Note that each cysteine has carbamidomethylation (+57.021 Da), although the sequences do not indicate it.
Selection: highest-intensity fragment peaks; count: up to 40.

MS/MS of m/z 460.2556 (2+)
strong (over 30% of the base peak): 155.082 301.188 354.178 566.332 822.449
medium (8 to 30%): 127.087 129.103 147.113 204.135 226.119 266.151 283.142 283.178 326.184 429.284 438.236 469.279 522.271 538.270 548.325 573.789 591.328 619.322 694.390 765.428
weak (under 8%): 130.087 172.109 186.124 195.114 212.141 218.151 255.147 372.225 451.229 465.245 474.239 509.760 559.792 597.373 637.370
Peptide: PGAGAPPAPGK (confidence 99%)
Elemental formula: C41H66N12O12
Theoretical neutral mass: 918.4923 Da
Mass error: +4.7 ppm
Explained intensity: 83%
Source protein: Serine/threonine-protein phosphatase 6 regulatory subunit 2 (PPP6R2, O75170)
Location: 688-698
Species: Homo sapiens
Neutral mass: 918.497 Da
Order not shown by the fragments: none
Peak identities: 147.113: y1 +K; 204.135: y2 +G; 301.188: y3 +P; 372.225: y4 +A; 469.279: y5 +P; 566.332: y6 +P; 637.370: y7 +A; 694.390: y8 +G; 765.428: y9 +A; 822.449: y10 +G; 155.082: b2 +PG; 226.119: b3 +A; 283.142: b4 +G; 354.178: b5 +A; 451.229: b6 +P; 619.322: b8 +PA; 129.103: y1-H2O; 130.087: y1-NH3; 186.124: y2-H2O; 283.178: y3-H2O; 127.087: a2; 255.147: a4; 326.184: a5; 591.328: a8; 195.114: PP internal; 266.151: APP internal

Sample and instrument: The biological material was derived from Homo sapiens. Tandem mass spectra were obtained by HCD.